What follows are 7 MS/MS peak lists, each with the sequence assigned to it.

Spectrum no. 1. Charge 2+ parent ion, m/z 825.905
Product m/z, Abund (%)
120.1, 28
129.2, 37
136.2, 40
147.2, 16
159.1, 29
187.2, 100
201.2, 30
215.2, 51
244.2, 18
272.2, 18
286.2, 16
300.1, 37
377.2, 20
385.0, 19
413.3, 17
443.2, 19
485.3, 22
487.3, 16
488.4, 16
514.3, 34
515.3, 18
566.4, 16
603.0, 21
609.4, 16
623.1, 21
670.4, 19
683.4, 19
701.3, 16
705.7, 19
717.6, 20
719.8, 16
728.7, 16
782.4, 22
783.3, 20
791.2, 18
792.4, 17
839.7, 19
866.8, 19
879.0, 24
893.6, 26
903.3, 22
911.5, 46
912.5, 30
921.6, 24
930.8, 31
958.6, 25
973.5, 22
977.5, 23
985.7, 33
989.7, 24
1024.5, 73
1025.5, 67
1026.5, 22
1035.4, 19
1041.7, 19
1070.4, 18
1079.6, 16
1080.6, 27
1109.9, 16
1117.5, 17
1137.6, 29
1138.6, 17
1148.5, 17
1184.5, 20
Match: TIC[+125.0477]AILENYQTEK (0.90)
Ions assigned:
m/z 147.2: y1
m/z 377.2: y3
m/z 782.4: y6
m/z 911.5: y7
m/z 1024.5: y8
m/z 1137.6: y9
m/z 215.2: b2
m/z 443.2: b3
m/z 514.3: b4
m/z 129.2: y1-H2O
m/z 487.3: y4-H2O
m/z 187.2: a2
m/z 136.2: imm(Y)
m/z 912.5: y7 isotope
m/z 1138.6: y9 isotope

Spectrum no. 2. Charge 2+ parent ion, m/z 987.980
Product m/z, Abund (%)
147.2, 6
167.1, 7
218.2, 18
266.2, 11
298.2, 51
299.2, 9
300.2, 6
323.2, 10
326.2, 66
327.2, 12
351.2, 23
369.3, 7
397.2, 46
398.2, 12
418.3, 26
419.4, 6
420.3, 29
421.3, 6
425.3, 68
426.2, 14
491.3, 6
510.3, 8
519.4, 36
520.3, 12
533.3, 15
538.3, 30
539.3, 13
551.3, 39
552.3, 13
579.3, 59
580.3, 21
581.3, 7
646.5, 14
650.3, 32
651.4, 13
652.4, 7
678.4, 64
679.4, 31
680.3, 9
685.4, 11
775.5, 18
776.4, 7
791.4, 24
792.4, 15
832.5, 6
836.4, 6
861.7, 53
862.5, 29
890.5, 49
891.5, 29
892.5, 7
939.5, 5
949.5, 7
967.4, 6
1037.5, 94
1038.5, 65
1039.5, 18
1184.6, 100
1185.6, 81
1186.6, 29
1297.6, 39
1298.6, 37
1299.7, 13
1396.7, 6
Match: [-17.0265]-QAAPC[+125.0477]VLFFDELDSIAK (0.90)
Ions assigned:
m/z 147.2: y1
m/z 218.2: y2
m/z 418.3: y4
m/z 533.3: y5
m/z 646.5: y6
m/z 775.5: y7
m/z 890.5: y8
m/z 1037.5: y9
m/z 519.4: y9²⁺
m/z 1184.6: y10
m/z 1297.6: y11
m/z 1396.7: y12
m/z 861.7: y14²⁺
m/z 351.2: b4
m/z 579.3: b5
m/z 678.4: b6
m/z 791.4: b7
m/z 510.3: y9-H2O²⁺
m/z 323.2: a4
m/z 551.3: a5
m/z 650.3: a6
m/z 419.4: y4 isotope
m/z 580.3: b5 isotope
m/z 679.4: b6 isotope
m/z 776.4: y7 isotope
m/z 792.4: b7 isotope
m/z 891.5: y8 isotope
m/z 1038.5: y9 isotope
m/z 1185.6: y10 isotope
m/z 1298.6: y11 isotope

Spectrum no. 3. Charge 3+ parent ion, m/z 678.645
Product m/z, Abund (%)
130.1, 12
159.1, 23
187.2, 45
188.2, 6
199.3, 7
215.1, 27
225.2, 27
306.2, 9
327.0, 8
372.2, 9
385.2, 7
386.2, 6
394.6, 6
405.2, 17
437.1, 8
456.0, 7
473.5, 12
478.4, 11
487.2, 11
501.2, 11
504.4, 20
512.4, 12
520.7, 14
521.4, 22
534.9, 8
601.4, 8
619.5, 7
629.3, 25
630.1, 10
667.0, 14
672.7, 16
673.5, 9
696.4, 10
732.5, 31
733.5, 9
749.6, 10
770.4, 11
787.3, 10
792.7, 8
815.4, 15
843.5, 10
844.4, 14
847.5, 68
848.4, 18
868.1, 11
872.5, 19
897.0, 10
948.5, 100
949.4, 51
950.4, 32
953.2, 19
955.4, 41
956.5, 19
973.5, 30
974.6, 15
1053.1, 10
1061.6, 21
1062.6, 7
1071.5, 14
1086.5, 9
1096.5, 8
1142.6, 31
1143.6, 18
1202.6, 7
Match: SHFEQWGTLTDC[+125.0477]VVMR (0.90)
Ions assigned:
m/z 306.2: y2
m/z 405.2: y3
m/z 504.4: y4
m/z 732.5: y5
m/z 847.5: y6
m/z 948.5: y7
m/z 1061.6: y8
m/z 225.2: b2
m/z 372.2: b3
m/z 501.2: b4
m/z 629.3: b5
m/z 872.5: b7
m/z 437.1: b7²⁺
m/z 973.5: b8
m/z 487.2: b8²⁺
m/z 1086.5: b9
m/z 1202.6: y10-NH3
m/z 478.4: b8-H2O²⁺
m/z 534.9: b9-H2O²⁺
m/z 844.4: a7
m/z 601.4: a5 or y10-H2O²⁺
m/z 815.4: b6 or b13²⁺
m/z 159.1: imm(W)
m/z 630.1: b5 isotope
m/z 733.5: y5 isotope
m/z 848.4: y6 isotope
m/z 949.4: y7 isotope
m/z 974.6: b8 isotope
m/z 1062.6: y8 isotope

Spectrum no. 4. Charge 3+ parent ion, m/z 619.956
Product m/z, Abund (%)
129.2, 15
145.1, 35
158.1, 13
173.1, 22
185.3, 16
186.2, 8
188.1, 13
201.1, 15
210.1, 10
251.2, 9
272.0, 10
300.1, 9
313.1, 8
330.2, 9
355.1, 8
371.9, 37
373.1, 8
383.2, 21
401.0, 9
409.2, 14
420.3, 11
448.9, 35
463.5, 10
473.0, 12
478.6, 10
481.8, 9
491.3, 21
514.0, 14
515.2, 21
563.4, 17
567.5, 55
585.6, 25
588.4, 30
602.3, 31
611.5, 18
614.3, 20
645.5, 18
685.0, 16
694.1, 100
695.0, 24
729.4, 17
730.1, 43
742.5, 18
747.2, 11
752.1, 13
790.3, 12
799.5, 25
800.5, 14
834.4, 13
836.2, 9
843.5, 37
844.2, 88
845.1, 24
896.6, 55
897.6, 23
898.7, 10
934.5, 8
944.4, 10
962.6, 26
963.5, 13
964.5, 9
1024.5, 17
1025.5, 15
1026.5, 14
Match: ATC[+125.0477]APQHGAPGPGPADASK (0.90)
Ions assigned:
m/z 420.3: y4
m/z 491.3: y5
m/z 588.4: y6
m/z 742.5: y8
m/z 371.9: y8²⁺
m/z 799.5: y9
m/z 896.6: y10
m/z 448.9: y10²⁺
m/z 1024.5: y12
m/z 694.1: y15²⁺
m/z 729.4: y16²⁺
m/z 843.5: y17²⁺
m/z 173.1: b2
m/z 834.4: b7
m/z 962.6: b9
m/z 481.8: b9²⁺
m/z 129.2: y1-H2O
m/z 383.2: b3-H2O
m/z 145.1: a2
m/z 934.5: a9
m/z 645.5: y14²⁺ or y7
m/z 614.3: p-H2O³⁺
m/z 800.5: y9 isotope
m/z 897.6: y10 isotope
m/z 963.5: b9 isotope

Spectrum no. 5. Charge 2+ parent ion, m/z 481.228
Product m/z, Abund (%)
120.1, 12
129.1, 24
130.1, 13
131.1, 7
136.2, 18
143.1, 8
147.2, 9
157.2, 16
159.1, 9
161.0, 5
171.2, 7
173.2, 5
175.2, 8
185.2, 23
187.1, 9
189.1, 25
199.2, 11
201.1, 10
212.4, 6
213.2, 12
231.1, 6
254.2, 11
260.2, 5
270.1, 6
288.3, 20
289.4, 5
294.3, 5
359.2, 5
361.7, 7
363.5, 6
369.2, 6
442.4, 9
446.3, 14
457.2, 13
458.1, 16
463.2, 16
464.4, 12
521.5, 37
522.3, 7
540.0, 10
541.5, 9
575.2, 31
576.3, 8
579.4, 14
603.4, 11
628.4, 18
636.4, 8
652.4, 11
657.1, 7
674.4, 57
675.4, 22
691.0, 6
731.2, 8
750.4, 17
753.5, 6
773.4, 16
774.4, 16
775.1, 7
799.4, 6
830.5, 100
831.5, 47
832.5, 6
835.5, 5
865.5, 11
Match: MGVVEC[+125.0477]AK (0.90)
Ions assigned:
m/z 147.2: y1
m/z 446.3: y3
m/z 575.2: y4
m/z 674.4: y5
m/z 773.4: y6
m/z 830.5: y7
m/z 189.1: b2
m/z 129.1: y1-H2O
m/z 171.2: b2-H2O
m/z 270.1: b3-H2O
m/z 369.2: b4-H2O
m/z 161.0: a2
m/z 260.2: a3
m/z 288.3: b3 or y4²⁺
m/z 576.3: y4 isotope
m/z 675.4: y5 isotope
m/z 831.5: y7 isotope

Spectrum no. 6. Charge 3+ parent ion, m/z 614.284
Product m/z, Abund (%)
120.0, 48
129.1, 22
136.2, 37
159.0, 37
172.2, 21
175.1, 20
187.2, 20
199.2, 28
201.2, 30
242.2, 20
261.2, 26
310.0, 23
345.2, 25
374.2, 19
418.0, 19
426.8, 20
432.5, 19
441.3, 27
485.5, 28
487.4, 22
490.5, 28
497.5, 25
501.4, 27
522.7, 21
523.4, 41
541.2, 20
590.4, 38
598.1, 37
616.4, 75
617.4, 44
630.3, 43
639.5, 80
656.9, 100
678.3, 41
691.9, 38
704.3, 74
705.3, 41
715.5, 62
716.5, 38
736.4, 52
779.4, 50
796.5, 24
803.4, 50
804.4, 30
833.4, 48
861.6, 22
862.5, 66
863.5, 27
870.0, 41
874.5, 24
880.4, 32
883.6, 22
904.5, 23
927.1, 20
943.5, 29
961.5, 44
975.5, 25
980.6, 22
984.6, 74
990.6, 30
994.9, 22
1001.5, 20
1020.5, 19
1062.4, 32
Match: KGADIMYTGTVDC[+125.0477]WR (0.90)
Ions assigned:
m/z 175.1: y1
m/z 704.3: y4
m/z 803.4: y5
m/z 904.5: y6
m/z 961.5: y7
m/z 1062.4: y8
m/z 129.1: b3²⁺
m/z 485.5: b5
m/z 616.4: b6
m/z 779.4: b7
m/z 880.4: b8
m/z 943.5: y7-H2O
m/z 522.7: y8-H2O²⁺
m/z 1020.5: b10-H2O
m/z 136.2: imm(Y)
m/z 159.0: imm(W)
m/z 705.3: y4 isotope
m/z 804.4: y5 isotope

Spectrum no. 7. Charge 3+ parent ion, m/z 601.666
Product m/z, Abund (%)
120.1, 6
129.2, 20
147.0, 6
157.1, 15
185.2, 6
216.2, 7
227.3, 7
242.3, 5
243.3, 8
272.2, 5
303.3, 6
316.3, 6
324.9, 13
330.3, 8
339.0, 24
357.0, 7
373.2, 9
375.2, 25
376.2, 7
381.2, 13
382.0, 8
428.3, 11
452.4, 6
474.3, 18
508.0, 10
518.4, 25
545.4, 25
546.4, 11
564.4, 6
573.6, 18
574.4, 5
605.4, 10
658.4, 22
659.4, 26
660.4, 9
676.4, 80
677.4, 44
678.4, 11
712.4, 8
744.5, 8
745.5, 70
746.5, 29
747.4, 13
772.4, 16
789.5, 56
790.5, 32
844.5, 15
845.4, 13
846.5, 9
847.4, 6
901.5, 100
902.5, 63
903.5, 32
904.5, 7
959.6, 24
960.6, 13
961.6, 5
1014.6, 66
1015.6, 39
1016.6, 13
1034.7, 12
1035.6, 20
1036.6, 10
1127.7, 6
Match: SKFGANAILGVSLAVC[+125.0477]K (0.90)
Ions assigned:
m/z 147.0: y1
m/z 375.2: y2
m/z 474.3: y3
m/z 545.4: y4
m/z 658.4: y5
m/z 745.5: y6
m/z 373.2: y6²⁺
m/z 844.5: y7
m/z 901.5: y8
m/z 1014.6: y9
m/z 508.0: y9²⁺
m/z 216.2: b2
m/z 605.4: b6
m/z 303.3: b6²⁺
m/z 676.4: b7
m/z 339.0: b7²⁺
m/z 789.5: b8
m/z 959.6: b10
m/z 573.6: b12²⁺
m/z 129.2: y1-H2O
m/z 659.4: b7-NH3
m/z 772.4: b8-NH3
m/z 120.1: imm(F)
m/z 376.2: y2 isotope
m/z 546.4: y4 isotope
m/z 660.4: b7-NH3 isotope
m/z 677.4: b7 isotope
m/z 746.5: y6 isotope
m/z 790.5: b8 isotope
m/z 960.6: b10 isotope
m/z 1015.6: y9 isotope

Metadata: The sample derives from Homo sapiens. Cleavage enzyme: trypsin. Fragment masses are of low resolution, good to about 0.5 m/z.